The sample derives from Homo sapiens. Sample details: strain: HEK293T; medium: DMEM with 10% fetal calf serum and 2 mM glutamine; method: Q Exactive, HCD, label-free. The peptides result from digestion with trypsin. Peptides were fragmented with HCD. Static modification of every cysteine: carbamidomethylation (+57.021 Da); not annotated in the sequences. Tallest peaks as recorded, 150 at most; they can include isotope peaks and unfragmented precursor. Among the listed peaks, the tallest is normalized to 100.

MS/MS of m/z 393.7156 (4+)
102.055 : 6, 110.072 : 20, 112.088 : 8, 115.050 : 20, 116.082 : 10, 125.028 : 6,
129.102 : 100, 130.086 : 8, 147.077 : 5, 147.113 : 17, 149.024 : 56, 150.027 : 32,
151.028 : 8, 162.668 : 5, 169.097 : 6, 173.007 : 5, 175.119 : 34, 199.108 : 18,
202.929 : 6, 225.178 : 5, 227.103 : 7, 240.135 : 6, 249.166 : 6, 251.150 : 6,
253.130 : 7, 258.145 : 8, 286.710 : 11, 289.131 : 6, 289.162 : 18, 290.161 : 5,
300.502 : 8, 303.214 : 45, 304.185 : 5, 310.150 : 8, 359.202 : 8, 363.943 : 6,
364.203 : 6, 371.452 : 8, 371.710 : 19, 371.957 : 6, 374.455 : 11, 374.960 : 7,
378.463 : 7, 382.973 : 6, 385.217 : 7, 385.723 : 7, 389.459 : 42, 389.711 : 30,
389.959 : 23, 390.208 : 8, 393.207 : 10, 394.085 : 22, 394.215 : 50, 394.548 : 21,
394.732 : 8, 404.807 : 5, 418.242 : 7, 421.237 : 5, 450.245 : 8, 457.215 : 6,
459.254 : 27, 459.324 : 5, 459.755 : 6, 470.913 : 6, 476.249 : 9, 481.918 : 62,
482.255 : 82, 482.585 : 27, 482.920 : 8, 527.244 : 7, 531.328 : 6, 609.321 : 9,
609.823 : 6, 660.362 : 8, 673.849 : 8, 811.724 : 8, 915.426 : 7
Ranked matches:
* KPEKGDEKELDKR: secure
Calculated mass: 1570.8315 Da
Error: +1.1 ppm
Intensity explained: 42%
Bonds covered: 9 of 12
Protein: Regulator of nonsense transcripts 3B (UPF3B, Q9BZI7)
Protein positions: 286-298
Species: Homo sapiens
Order taken from the database: K4-D6, E7-K8
Peak labels: 175.119 y1; 303.214 y2; 418.242 y3; 531.328 y4; 660.362 y5; 459.254 y7²⁺; 609.321 y10²⁺; 673.849 y11²⁺; 481.918 y12³⁺; 385.723 y6-H2O²⁺; 450.245 y7-H2O²⁺; 169.097 b3-H2O²⁺; 389.459 prec-NH3⁴⁺; 527.244 internal PEKGD; 102.055 imm E; 112.088 imm R-NH3; 389.711 prec-NH3⁴⁺ isotope; 389.959 prec-NH3⁴⁺ 2nd isotope; 390.208 prec-NH3⁴⁺ 3rd isotope; 459.755 y7²⁺ isotope; 482.255 y12³⁺ isotope; 482.585 y12³⁺ 2nd isotope; 482.920 y12³⁺ 3rd isotope; 609.823 y10²⁺ isotope